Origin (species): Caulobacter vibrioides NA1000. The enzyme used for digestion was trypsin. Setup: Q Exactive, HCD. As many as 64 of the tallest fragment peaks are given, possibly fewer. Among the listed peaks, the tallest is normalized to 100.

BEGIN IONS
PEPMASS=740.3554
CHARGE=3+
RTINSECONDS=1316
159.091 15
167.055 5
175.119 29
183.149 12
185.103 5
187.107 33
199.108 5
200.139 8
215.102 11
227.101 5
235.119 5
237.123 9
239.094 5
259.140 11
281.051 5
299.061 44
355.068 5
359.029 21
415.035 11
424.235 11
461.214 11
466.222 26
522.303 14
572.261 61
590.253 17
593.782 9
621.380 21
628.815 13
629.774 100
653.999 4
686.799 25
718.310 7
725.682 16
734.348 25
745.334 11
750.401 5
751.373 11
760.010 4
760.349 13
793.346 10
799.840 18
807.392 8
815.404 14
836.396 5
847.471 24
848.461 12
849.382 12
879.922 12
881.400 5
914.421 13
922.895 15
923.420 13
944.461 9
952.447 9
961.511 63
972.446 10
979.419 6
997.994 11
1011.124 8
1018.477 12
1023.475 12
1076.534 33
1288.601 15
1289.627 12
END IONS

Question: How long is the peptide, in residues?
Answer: A total of 18 residues.

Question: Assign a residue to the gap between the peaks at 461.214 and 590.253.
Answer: Difference 129.039, in line with glutamate (E) (residue mass 129.043).

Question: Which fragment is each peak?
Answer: 175.119 y(1) | 522.303 y(4) | 621.380 y(5) | 750.401 y(6) | 847.471 y(7) | 424.235 y(7)++ | 961.511 y(8) | 1076.534 y(9) | 1288.601 y(11) | 751.373 y(13)++ | 815.404 y(14)++ | 879.922 y(15)++ | 944.461 y(16)++ | 185.103 b(1) | 461.214 b(3) | 590.253 b(4) | 718.310 b(5) | 466.222 b(7)++ | 572.261 b(9)++ | 629.774 b(10)++ | 686.799 b(11)++ | 799.840 b(13)++ | 849.382 b(14)++ | 972.446 b(16)++ | 259.140 y(2)-NH3 | 914.421 b(7)-NH3 | 734.348 p-H2O+++ | 199.108 PE-CO internal | 227.101 PE internal

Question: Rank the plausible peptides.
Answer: {"[+27.9949]-RFEEQGRPDDNPEVFVTR": "85%"}

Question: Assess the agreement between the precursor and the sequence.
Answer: The deviation from the calculated m/z of 740.3540 is +1.8 ppm.

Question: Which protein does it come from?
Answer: Adenylate kinase (adk, B8H4F5), residues 127 to 144.